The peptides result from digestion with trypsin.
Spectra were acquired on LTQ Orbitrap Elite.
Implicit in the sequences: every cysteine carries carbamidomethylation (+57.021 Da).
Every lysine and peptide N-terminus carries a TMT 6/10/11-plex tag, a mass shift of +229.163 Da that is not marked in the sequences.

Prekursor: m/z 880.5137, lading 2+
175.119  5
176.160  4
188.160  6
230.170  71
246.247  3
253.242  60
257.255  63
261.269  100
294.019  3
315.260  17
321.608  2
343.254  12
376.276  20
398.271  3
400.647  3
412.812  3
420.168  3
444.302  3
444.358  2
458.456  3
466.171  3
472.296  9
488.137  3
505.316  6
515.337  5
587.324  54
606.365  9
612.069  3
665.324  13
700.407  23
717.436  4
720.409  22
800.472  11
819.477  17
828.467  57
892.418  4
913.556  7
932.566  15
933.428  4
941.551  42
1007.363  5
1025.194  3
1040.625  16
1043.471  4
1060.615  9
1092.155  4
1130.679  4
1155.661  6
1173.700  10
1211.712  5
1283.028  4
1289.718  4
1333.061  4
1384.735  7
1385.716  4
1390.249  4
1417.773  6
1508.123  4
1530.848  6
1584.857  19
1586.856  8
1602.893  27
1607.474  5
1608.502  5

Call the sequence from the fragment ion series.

Precursor record: m/z 880.5137 | charge 2+ | neutral mass 1759.013 Da.

In the y series, reading runs from the C-terminus and begins at water plus a proton (19.018):
y1 376.276: +357.258 = K(+229.16)
y2 505.316: +129.040 = E
y3 606.365: +101.049 = T
y4 720.409: +114.044 = N
y5 819.477: +99.068 = V
y6 932.566: +113.089 = L/I
y7 1060.615: +128.049 = Q
y8 1173.700: +113.085 = L/I
y10 1417.773: +244.073 = a gap that fits D + E, or M(+15.99) + P (order open)
What remains between the final y ion and the whole peptide (MH+)? 342.25 = L/I with the terminal +229.16

The b ions, taken from the N-terminus, build up from a proton (1.007):
b1 343.254: +342.247 = L/I with the terminal +229.16
b2 472.296: +129.042 = E
b3 587.324: +115.028 = D
b4 700.407: +113.083 = L/I
b5 828.467: +128.060 = Q
b6 941.551: +113.084 = L/I
b7 1040.625: +99.074 = V

Peptide matched to the spectrum: IEDLQLVNTEK, computed mass 1759.013 Da. Telling L from I takes more than these masses.

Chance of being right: 99%
Fragment matches:
cleaved tag 230.170
b5 828.467
b3 587.324
b6 941.551
b4 700.407
y4 720.409
y1 376.276
y5 819.477
a1 315.260
b7 1040.625
y6 932.566
b1 343.254
a5 800.472
y8 1173.700
b2 472.296
y7 1060.615
y3 606.365
a6 913.556
y2 505.316
y10 1417.773
a2 444.302